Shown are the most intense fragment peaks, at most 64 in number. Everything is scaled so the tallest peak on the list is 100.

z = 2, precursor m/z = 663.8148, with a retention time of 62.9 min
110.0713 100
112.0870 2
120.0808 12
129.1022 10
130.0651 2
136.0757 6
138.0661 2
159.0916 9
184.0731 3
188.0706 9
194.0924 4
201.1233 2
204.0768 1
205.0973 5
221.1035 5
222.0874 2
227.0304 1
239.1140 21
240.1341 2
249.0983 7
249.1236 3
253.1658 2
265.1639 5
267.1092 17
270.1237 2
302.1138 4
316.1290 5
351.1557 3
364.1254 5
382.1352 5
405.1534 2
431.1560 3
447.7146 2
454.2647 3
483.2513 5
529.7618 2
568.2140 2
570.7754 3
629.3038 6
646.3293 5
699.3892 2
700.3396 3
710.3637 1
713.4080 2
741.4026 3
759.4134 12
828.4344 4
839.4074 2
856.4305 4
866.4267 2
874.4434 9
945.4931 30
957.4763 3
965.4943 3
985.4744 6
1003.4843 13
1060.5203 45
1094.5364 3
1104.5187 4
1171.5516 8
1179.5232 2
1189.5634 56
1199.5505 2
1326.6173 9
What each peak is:
  205.0973 y1 +W
  646.3293 y5
  759.4134 y6 +I
  945.4931 y7 +W
  1060.5203 y8 +D
  1189.5634 y9 +E
  267.1092 b2 +HE
  382.1352 b3 +D
  568.2140 b4 +W
  447.7146 b7++ +IRG
  316.1290 y2-H2O
  629.3038 y5-NH3
  741.4026 y6-H2O
  1171.5516 y9-H2O
  249.0983 b2-H2O
  364.1254 b3-H2O
  1104.5187 b9-H2O
  239.1140 a2
  1326.6173 parent
  302.1138 internal DW
  431.1560 internal EDW
  110.0713 imm. H
  112.0870 imm. R-NH3
  159.0916 imm. W
Suggested sequence: HEDWIRGVEW 99%
Precursor error: -0.2 ppm | Matched intensity: 70% | Organism: Homo sapiens | Residues whose order the peaks leave open: R6-G7, V8-E9

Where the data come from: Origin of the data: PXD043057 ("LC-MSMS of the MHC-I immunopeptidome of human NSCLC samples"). Origin (species): Homo sapiens. Recorded for this sample: material: lung tumor tissue; clinical group: non-small cell lung carcinoma; extract: MHC class I immunoprecipitation (W6/32), eluted peptides. No protease step here; the peptides were measured undigested. Data acquired on orbitrap.